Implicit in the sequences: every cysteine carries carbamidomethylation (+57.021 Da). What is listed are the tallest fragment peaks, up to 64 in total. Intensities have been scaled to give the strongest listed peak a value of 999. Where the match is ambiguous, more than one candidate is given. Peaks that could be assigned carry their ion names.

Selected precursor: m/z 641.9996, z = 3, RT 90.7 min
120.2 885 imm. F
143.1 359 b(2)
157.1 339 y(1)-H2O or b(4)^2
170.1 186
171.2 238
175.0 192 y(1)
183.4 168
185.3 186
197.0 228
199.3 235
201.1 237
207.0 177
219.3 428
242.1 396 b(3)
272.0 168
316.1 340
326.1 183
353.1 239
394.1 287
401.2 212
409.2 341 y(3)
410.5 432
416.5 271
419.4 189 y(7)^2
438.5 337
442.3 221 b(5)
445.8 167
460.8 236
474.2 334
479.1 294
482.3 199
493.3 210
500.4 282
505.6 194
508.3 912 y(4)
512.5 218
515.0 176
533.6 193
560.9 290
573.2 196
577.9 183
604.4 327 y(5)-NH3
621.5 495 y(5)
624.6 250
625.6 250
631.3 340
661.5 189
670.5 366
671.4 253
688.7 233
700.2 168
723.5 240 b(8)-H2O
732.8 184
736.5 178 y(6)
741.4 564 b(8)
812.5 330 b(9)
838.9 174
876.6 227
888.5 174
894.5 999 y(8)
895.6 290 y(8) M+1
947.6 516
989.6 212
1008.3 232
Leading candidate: AAVAEDLAAFAGTDLVAYR
Certainty: 99%
Modified residues: none; Mass error: +1.7 ppm; Share of listed intensity explained: 39%; Cleavages seen: 12 of 18; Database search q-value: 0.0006; Order taken from the database: A4-E5, D6-A8, F10-A11, A17-Y18

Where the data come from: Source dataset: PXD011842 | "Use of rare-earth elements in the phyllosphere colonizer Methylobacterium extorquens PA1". Sample species: Methylorubrum extorquens PA1. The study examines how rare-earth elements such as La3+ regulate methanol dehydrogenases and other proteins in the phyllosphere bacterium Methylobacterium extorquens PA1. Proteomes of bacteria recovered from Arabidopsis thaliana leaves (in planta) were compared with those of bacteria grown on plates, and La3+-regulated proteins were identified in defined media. Experimental condition: strain: PA1; material: bacterial cells. The protease used was trypsin. How were the spectra acquired? On Orbitrap Fusion, using HCD. The fragment scans are low resolution (about ±0.5 m/z).